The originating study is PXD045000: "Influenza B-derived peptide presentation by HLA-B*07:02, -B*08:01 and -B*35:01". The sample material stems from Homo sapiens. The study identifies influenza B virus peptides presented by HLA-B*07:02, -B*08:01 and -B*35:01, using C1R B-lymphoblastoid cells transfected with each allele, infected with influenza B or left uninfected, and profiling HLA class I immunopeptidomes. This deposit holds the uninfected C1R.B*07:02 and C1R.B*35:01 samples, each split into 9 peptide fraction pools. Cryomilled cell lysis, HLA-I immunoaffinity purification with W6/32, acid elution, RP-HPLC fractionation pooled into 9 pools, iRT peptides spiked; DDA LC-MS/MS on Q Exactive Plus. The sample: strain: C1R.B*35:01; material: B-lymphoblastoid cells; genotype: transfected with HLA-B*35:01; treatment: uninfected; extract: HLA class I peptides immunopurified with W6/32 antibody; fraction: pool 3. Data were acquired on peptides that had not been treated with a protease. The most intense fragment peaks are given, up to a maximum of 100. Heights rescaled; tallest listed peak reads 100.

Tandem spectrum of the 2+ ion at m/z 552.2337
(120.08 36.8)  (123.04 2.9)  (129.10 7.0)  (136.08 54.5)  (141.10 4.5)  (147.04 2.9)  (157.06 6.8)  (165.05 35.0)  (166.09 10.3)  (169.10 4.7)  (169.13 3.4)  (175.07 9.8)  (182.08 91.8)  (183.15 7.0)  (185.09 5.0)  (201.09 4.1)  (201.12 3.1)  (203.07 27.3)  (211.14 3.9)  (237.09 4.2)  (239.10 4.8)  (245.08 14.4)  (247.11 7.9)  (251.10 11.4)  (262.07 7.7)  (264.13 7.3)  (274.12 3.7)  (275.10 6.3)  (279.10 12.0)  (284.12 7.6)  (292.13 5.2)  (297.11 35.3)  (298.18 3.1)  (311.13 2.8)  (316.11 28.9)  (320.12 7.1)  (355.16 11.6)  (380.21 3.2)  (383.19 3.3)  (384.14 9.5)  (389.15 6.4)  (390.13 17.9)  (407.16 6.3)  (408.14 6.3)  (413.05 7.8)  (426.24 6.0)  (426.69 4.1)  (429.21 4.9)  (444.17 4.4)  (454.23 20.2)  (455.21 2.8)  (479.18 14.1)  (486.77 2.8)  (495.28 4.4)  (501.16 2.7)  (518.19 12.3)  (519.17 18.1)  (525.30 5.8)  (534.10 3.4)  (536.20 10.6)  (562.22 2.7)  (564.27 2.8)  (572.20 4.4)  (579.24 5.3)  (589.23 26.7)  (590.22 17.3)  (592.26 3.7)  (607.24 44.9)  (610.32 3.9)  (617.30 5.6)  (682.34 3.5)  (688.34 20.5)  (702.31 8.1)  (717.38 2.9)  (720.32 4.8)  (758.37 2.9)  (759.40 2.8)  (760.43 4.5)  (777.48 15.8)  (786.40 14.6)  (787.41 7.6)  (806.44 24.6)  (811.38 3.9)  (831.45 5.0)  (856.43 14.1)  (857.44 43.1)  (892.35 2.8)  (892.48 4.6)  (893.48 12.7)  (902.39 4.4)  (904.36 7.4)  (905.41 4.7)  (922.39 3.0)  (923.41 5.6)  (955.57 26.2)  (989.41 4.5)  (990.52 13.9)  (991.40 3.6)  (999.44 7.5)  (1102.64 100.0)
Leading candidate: QYDEAISDY
Match confidence: 0.99
Mods: none
Calculated monoisotopic mass: 1102.4455 Da
Bond coverage: 7 of 8
Taxon: Homo sapiens
Precursor neutral mass: 1102.453 Da
Identified fragments: 136.08: Imm-Y, 182.08: y1, 264.13: a2, 274.12: b2-H2O, 275.10: b2-NH3, 279.10: y2-H2O, 292.13: b2, 297.11: y2, 316.11: int. DEA, 384.14: y3, 389.15: b3-H2O, 390.13: b3-NH3, 407.16: b3, 408.14: int. YDE, 479.18: int. YDEA, 518.19: b4-H2O, 519.17: b4-NH3, 536.20: b4, 579.24: a5, 589.23: b5-H2O, 607.24: b5, 702.31: b6-H2O, 720.32: b6, 904.36: b8-H2O